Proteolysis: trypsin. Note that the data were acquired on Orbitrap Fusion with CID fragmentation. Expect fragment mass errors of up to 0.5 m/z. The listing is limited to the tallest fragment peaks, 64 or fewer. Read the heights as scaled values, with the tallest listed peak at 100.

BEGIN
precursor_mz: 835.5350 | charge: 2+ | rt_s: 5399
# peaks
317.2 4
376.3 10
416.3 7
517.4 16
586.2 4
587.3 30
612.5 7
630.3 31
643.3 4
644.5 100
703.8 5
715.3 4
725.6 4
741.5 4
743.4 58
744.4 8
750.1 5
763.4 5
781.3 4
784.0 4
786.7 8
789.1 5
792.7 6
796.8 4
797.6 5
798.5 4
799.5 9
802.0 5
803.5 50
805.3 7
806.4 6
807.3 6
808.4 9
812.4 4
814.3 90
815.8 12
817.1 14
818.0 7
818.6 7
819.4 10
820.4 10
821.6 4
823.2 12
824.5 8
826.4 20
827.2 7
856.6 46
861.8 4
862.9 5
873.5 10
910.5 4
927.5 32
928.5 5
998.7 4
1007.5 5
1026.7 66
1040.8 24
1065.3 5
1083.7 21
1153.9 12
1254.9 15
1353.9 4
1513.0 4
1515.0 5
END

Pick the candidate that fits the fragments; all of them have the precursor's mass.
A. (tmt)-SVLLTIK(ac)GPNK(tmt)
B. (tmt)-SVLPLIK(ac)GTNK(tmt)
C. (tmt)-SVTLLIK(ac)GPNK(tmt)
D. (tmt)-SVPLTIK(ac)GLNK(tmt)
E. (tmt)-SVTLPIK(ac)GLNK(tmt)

Option C. Matches (b and y ions) = 13 for A, 6 for B, 17 for C, 5 for D and 9 for E.

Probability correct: 99%
Labelled peaks:
644.5	y4
814.3	y5
1026.7	b7
743.4	b5
856.6	b6
927.5	y6
630.3	b4
587.3	y3
1040.8	y7
1083.7	b8
826.4	precursor-H2O++
517.4	b3
1254.9	y9
1153.9	y8
376.3	y1
744.4	b5 isotope
612.5	b4-H2O
416.3	b2
797.6	y5-NH3
928.5	y6 isotope
317.2	b1
725.6	b5-H2O
998.7	a7
1353.9	y10